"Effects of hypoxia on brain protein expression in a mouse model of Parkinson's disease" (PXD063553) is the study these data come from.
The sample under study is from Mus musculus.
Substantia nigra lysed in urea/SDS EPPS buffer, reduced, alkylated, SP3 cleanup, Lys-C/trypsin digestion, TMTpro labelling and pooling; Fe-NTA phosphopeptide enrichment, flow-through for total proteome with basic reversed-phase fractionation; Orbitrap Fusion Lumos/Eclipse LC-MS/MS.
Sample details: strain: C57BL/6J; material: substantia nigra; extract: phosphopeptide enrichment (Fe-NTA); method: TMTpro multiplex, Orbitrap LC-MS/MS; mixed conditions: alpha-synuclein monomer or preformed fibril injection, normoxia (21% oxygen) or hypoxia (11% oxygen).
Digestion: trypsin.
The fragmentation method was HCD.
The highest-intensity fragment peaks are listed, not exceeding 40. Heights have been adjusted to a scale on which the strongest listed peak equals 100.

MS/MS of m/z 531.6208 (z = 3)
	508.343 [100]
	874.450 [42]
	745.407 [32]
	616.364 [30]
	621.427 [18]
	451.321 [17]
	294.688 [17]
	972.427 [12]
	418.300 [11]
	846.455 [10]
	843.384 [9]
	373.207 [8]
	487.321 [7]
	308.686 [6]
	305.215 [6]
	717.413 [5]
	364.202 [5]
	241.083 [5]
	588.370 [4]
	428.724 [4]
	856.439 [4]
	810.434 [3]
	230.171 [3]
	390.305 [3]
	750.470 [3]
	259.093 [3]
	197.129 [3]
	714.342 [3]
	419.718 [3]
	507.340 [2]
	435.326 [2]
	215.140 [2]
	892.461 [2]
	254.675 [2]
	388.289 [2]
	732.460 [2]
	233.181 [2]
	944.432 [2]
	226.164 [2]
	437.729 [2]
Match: [TMTpro]-IS[Phospho]EEELGK[TMTpro] (prob. 99%)
Elemental formula: C54[13C]14H116N11[15N]4O25P | Monoisotopic mass: 1591.8356 Da | Intensity explained: 77% | Protein: Ankyrin repeat and sterile alpha motif domain-containing protein 1B (Anks1b, Q8BIZ1) | Protein positions: 363-370
What each peak is: 226.164 is y1^2, 241.083 is int EE-H2O, 254.675 is y2^2, 259.093 is int EE, 305.215 is intact tag, 390.305 is a1, 418.300 is b1, 451.321 is y1, 487.321 is b2-H3PO4, 508.343 is y2, 616.364 is b3-H3PO4, 621.427 is y3, 714.342 is b3, 732.460 is y4-H2O, 745.407 is b4-H3PO4, 750.470 is y4, 843.384 is b4, 874.450 is b5-H3PO4, 944.432 is a5, 972.427 is b5